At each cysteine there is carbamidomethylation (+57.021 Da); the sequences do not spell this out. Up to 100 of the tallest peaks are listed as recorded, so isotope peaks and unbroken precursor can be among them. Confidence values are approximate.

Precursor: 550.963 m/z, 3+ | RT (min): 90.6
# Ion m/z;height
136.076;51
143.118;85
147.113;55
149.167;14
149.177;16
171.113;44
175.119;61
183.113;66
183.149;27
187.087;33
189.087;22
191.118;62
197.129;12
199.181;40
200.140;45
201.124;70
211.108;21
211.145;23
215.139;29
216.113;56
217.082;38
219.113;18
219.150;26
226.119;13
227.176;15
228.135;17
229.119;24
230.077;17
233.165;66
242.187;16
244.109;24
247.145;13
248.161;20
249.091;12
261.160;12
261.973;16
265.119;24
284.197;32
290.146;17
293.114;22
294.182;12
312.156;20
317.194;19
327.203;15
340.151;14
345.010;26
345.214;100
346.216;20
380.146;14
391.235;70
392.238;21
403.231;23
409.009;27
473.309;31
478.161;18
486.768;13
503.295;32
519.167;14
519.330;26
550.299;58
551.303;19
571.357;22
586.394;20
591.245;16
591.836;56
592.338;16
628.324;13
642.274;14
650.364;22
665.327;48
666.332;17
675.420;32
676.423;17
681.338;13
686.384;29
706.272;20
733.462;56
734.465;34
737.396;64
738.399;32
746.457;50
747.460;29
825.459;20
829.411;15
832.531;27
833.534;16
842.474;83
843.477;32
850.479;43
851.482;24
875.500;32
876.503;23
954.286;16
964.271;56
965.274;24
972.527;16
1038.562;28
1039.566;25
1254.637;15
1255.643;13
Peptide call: M(+15.99)TDNIDIVFLKPTK
Assignment confidence: 0.90
Molecular formula: C74H123N17O23S
Neutral mass: 1649.867 Da
Stretches of unproven order: M1-T2, D3-N4
Assignments: 147.113 -> y_1; 248.161 -> y_2; 249.091 -> b_2; 327.203 -> y_3-H2O; 345.214 -> y_3; 346.216 -> y_3 iso1; 473.309 -> y_4; 478.161 -> b_4; 586.394 -> y_5; 591.245 -> b_5; 642.274 -> b_6-CH4SO; 706.272 -> b_6; 733.462 -> y_6; 734.465 -> y_6 iso1; 832.531 -> y_7; 833.534 -> y_7 iso1
Another precursor seems to contribute: GLILSEYEAGVKPFK, 3+, precursor 550.97. Ions: 171.113 -> b_2; 284.197 -> b_3; 294.182 -> y_2; 391.235 -> y_3; 519.330 -> y_4; 675.420 -> y_6; 746.457 -> y_7; 875.500 -> y_8; 1038.562 -> y_9; 1254.637 -> y_11

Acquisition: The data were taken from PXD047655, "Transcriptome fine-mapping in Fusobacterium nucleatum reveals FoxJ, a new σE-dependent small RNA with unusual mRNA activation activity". The origin of the sample is Fusobacterium nucleatum subsp. nucleatum ATCC 23726. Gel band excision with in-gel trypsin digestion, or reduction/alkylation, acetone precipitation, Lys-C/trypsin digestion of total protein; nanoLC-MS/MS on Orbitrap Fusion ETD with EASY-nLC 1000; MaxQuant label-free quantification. Recorded for this sample: strain: ATCC 23726; material: cells; genome: NZ_CP028109.1. Digestion: trypsin. Instrument used: Orbitrap Fusion. Fragmentation used: HCD.